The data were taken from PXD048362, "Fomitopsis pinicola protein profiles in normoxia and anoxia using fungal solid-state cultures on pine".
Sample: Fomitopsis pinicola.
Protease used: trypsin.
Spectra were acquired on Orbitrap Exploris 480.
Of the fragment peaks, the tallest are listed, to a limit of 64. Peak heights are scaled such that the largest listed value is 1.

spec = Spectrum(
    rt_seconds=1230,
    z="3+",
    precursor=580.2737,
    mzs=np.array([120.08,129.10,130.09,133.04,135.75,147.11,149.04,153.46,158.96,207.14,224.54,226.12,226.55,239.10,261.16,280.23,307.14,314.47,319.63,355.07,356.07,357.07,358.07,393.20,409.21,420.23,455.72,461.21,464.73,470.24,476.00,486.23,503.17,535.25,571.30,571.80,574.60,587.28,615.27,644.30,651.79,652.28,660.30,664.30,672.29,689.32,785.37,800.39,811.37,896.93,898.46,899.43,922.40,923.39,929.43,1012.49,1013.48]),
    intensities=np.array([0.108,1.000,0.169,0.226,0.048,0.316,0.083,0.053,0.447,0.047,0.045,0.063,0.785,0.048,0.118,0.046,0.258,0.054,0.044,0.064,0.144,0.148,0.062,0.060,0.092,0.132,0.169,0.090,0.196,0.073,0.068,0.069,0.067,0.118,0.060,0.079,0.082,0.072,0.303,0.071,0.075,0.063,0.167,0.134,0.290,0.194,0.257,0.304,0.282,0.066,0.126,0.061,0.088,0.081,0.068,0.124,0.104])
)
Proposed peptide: AREEEGKQFEDLC(+57.02)K (99%)
Mods: carbamidomethylation on C13 | Calculated monoisotopic mass: 1737.7992 Da | Precursor mass error: +0.0 ppm | From protein: Histidine kinase/HSP90-like ATPase domain-containing protein (FOMPIDRAFT_1109676, S8EQ62) | Position in protein: 533-546 | Order not fixed by the main ion series: A1-E4
Explained peaks: 129.10 -> y1-18 | 147.11 -> y1 | 800.39 -> b7 | 615.27 -> b5 | 672.29 -> b6 | 811.37 -> y6 | 307.14 -> y2 | 133.04 -> immonium C(cam) | 464.73 -> b8(2+) | 130.09 -> y1-17 | 455.72 -> b8-18(2+) | 660.30 -> b11(2+) | 664.30 -> y5 | 420.23 -> y3 | 535.25 -> y4 | 120.08 -> immonium F | 461.21 -> y7-18(2+) | 922.40 -> y7-17 | 574.60 -> precursor-17(3+) | 651.79 -> b11-17(2+) | 587.28 -> a5 | 644.30 -> a6 | 486.23 -> b4